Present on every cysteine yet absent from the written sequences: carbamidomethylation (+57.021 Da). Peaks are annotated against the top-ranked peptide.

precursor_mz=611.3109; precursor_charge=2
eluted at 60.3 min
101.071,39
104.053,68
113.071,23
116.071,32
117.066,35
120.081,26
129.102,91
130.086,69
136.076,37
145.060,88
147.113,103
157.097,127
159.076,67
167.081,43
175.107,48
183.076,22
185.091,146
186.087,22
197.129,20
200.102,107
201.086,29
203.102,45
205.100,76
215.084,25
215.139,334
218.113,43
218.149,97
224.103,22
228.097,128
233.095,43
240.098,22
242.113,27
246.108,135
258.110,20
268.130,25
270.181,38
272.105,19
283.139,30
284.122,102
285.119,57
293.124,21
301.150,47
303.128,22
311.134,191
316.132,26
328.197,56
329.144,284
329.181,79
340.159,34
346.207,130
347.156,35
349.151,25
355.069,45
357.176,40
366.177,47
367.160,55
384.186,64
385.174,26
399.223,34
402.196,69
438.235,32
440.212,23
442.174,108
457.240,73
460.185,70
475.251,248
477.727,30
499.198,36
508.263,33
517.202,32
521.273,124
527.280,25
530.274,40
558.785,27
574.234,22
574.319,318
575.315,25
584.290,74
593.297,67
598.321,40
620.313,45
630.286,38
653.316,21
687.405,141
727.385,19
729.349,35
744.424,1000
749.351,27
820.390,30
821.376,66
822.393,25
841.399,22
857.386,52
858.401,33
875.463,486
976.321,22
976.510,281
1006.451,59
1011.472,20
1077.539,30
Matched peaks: 101.071 is immonium Q, 104.053 is immonium M, 117.066 is a2, 129.102 is y1-H2O, 130.086 is y1-NH3, 145.060 is b2, 147.113 is y1, 159.076 is GT internal, 175.107 is TT-CO internal, 185.091 is TT-H2O internal, 200.102 is QA internal, 203.102 is TT internal, 205.100 is TM-CO internal, 215.084 is TM-H2O internal, 218.113 is a3, 218.149 is y2, 228.097 is b3-H2O, 233.095 is TM internal, 240.098 is EQ-H2O internal, 246.108 is b3, 258.110 is EQ internal, 270.181 is GLV internal, 328.197 is y3-H2O, 329.144 is b4-H2O, 329.181 is y3-NH3, 346.207 is y3, 347.156 is b4, 357.176 is VEQ internal, 399.223 is GLVE internal, 438.235 is y8++, 457.240 is y4-H2O, 460.185 is b5-H2O, 475.251 is y4, 517.202 is b6-H2O, 530.274 is y10-H2O++, 558.785 is y11-H2O++, 574.319 is y5, 630.286 is b7-H2O, 687.405 is y6, 744.424 is y7, 858.401 is b9-H2O, 875.463 is y8, 976.510 is y9
Leading candidate: SGTTMGLVEQAK (prob. 99%)
Calculated monoisotopic mass: 1220.6071 Da | Mass error: +0.1 ppm | Share of listed intensity explained: 65% | Bonds covered: 10 of 11 | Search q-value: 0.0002 | Protein: Calcium/calmodulin-dependent protein kinase type II subunit beta (CAMK2B, Q13554) | Location: 331-342 | Protein's organism: Homo sapiens | Neutral mass: 1220.607 Da | Termini: one end was not made by the enzyme | Residues the ladder does not order: S1-G2

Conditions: Organism(s): Homo sapiens. Sample details: material: brain; extract: sarkosyl-insoluble fraction; method: label-free LC-MS/MS, Q Exactive Plus. Digestion: trypsin. The peptide ions were fragmented by HCD.